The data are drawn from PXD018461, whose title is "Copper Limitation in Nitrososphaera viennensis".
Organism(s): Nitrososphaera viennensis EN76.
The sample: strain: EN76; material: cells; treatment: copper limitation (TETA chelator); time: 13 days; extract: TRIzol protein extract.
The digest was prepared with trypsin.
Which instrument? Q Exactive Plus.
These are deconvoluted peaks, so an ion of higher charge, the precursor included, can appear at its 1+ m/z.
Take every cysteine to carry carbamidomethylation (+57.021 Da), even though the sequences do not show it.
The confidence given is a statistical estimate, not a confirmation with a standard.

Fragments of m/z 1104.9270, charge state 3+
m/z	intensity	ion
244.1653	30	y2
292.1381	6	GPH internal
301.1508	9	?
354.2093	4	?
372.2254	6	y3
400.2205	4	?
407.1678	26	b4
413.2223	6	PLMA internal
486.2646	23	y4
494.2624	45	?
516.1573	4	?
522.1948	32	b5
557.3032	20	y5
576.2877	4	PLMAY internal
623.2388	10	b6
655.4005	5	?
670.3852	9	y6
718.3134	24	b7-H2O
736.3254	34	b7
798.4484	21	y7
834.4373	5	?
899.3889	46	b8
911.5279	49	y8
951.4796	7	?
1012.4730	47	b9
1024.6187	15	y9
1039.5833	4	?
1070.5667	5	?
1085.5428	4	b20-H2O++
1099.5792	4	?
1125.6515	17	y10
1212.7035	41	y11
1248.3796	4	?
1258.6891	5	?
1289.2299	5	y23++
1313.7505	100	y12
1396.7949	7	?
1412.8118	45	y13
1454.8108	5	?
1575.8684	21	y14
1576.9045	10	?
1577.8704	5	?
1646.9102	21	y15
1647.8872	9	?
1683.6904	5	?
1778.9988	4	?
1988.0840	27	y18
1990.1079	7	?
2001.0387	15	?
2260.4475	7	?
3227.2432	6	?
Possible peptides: {"DGPHDTIYIGKKPLMAYVTSTLIQLANQPK": "firm"}
Mods: none
Precursor mass error: +0.1 ppm
Backbone bonds with an ion: 21 of 29
Organism: Nitrososphaera viennensis
Measured neutral mass: 3311.759 Da
Order not shown by the fragments: D1-H4, G10-K12, P13-M15, P29-K30